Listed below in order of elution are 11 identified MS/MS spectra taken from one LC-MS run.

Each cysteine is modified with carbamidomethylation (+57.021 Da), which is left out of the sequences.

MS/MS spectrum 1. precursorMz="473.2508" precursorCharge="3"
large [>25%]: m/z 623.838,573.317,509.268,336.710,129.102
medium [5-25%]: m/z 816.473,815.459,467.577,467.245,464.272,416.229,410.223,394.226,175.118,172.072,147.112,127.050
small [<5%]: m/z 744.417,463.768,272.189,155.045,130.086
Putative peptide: GNTKTEDEVLRR (confidence 99%)
Intensity explained: 67%
Assigned peaks: 155.05 b2-NH3 | 172.07 b2 | 175.12 y1 | 272.19 y4^2 | 336.71 y5^2 | 394.23 y6^2 | 416.23 y10^3 | 467.25 precursor-H2O^3 | 467.58 precursor-NH3^3 | 509.27 y8^2 | 573.32 y9^2 | 623.84 y10^2

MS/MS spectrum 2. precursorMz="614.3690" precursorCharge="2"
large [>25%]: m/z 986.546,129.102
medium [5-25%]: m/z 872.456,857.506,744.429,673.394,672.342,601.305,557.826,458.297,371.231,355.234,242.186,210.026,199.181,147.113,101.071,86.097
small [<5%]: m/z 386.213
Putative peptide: LKELASQPLTK (confidence 99%)
Intensity explained: 77%
Assigned peaks: 86.10 imm(L/I) | 101.07 imm(Q) | 129.10 y1-H2O | 147.11 y1 | 242.19 b2 | 371.23 b3 | 458.30 y4 | 557.83 y10^2 | 673.39 y6 | 744.43 y7 | 857.51 y8 | 986.55 y9

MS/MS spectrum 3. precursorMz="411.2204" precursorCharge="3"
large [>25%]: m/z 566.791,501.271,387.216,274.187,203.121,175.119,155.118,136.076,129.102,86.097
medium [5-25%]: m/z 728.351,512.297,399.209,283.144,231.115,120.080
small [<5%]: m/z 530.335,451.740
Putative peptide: VMVEVRDEVR (confidence 99%)
Intensity explained: 58%
Assigned peaks: 175.12 y1 | 203.12 a2 | 231.12 b2 | 274.19 y2 | 387.22 y6^2 | 451.74 y7^2 | 501.27 y8^2 | 566.79 y9^2

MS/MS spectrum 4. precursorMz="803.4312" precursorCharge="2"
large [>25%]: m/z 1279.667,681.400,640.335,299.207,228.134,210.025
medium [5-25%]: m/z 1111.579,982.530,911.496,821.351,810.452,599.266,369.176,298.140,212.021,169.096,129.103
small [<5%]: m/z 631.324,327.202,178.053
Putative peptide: LGGVPAEATEPAPVAAR (confidence 90%)
Intensity explained: 69%
Assigned peaks: 169.10 internal PA | 228.13 b3 | 298.14 internal PAE | 299.21 a4 | 327.20 b4 | 369.18 internal PAEA | 599.27 internal PAEATE | 631.32 y13-H2O^2 | 640.34 y13^2 | 681.40 y7 | 810.45 y8 | 911.50 y9 | 982.53 y10 | 1111.58 y11 | 1279.67 y13

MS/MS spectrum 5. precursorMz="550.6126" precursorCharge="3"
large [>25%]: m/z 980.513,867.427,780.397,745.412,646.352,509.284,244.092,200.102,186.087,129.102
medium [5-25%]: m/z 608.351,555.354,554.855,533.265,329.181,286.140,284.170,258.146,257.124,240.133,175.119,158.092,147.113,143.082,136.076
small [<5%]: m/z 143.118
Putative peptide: DGINAAQLSGDVPQHK (confidence 99%)
Intensity explained: 67%
Assigned peaks: 129.10 y1-H2O | 143.08 internal AA | 147.11 y1 | 158.09 internal NA-CO | 186.09 internal NA | 200.10 internal AQ | 257.12 internal NAA | 258.15 a3 | 284.17 y2 | 286.14 b3 | 329.18 internal QLS | 509.28 y4 | 608.35 y5 | 780.40 y7 | 867.43 y8 | 980.51 y9

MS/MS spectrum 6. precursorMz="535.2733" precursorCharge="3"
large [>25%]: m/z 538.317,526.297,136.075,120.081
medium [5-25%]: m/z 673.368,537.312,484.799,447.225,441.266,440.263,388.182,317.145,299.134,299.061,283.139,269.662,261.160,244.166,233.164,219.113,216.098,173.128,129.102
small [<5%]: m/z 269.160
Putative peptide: LFADINQEFPANPK (confidence 90%)
Intensity explained: 57%
Assigned peaks: 120.08 imm(F) | 129.10 y1-H2O | 219.11 internal FA | 233.16 a2 | 244.17 y2 | 261.16 b2 | 283.14 internal PAN | 447.23 b4 | 526.30 y5 | 673.37 y6

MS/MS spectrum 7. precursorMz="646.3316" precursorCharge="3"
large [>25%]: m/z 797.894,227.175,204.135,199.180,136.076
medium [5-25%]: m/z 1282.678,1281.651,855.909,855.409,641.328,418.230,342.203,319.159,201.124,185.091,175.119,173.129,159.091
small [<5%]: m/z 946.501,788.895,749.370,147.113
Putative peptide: LLDPSEPTHSALAWVDGK isolated at M+1 (confidence 90%)
Intensity explained: 84%
Assigned peaks: 147.11 y1 | 159.09 imm(W) | 185.09 internal PS | 199.18 a2 | 204.14 y2 | 227.18 b2 | 319.16 y3 | 342.20 b3 | 418.23 y4 | 641.33 y12^2 | 749.37 y14^2 | 788.90 y15-H2O^2 | 797.89 y15^2 | 855.41 y16^2 | 855.91 y16^2+i | 946.50 y9 | 1281.65 y12

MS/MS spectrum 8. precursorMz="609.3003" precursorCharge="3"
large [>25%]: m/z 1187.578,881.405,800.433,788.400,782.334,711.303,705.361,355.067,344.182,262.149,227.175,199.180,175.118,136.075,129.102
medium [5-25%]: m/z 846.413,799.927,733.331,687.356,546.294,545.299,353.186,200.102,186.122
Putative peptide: AQAYPAMLVVAGYNDSR (confidence 99%)
Intensity explained: 41%
Assigned peaks: 136.08 imm(Y) | 175.12 y1 | 200.10 b2 | 262.15 y2 | 711.30 y6 | 733.33 b7 | 782.33 y7 | 846.41 b8 | 881.41 y8

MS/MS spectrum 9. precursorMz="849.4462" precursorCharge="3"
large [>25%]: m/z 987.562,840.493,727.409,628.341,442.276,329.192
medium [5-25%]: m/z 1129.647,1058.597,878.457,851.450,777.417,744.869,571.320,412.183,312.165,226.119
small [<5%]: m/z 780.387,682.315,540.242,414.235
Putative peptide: DKAVSYLTPQADQAAFLVGEIPGR (confidence 99%)
Intensity explained: 95%
Assigned peaks: 226.12 b2-H2O | 312.17 y3-NH3 | 329.19 y3 | 412.18 internal PQAD | 414.24 b4 | 442.28 y4 | 540.24 internal PQADQ | 571.32 y5 | 628.34 y6 | 727.41 y7 | 744.87 b14^2 | 777.42 b7 | 780.39 b15^2 | 840.49 y8 | 878.46 b8 | 987.56 y9 | 1058.60 y10

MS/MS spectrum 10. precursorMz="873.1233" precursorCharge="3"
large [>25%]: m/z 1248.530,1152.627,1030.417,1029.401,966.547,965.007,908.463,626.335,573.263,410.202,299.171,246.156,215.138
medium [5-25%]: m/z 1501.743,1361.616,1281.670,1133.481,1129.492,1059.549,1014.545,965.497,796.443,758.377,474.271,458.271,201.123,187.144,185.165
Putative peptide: QGLQYVISVQGYEWGLAVHQVSR (confidence 90%)
Intensity explained: 49%
Assigned peaks: 201.12 internal IS | 299.17 b3 | 410.20 b4-NH3 | 573.26 b5-NH3 | 626.34 y5 | 796.44 y7 | 908.46 y16^2 | 965.01 y17^2 | 966.55 y9 | 1014.55 y18^2 | 1152.63 y10 | 1281.67 y11 | 1501.74 y13

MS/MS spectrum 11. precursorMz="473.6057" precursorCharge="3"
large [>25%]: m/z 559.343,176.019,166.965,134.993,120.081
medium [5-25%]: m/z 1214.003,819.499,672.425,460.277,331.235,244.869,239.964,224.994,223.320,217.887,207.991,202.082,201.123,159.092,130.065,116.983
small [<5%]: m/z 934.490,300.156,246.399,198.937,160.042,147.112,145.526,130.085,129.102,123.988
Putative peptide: ISNVWFLVEALK (confidence 95%)
Intensity explained: 52%
Assigned peaks: 120.08 imm(F) | 129.10 y1-H2O | 130.09 y1-NH3 | 147.11 y1 | 159.09 imm(W) | 201.12 b2 | 202.08 internal SN | 300.16 internal VEA | 331.24 y3 | 460.28 y4 | 559.34 y5 | 672.43 y6 | 819.50 y7

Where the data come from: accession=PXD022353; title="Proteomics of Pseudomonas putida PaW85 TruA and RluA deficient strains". Origin (species): Pseudomonas putida KT2440. The sample: strain: PaW85 (KT2440 isogenic); material: whole cells; genotype: wild type; medium: M9 glucose + casamino acids; time: mid-log phase. Protein cleavage by trypsin. The experiment used LTQ Orbitrap XL as its mass spectrometer.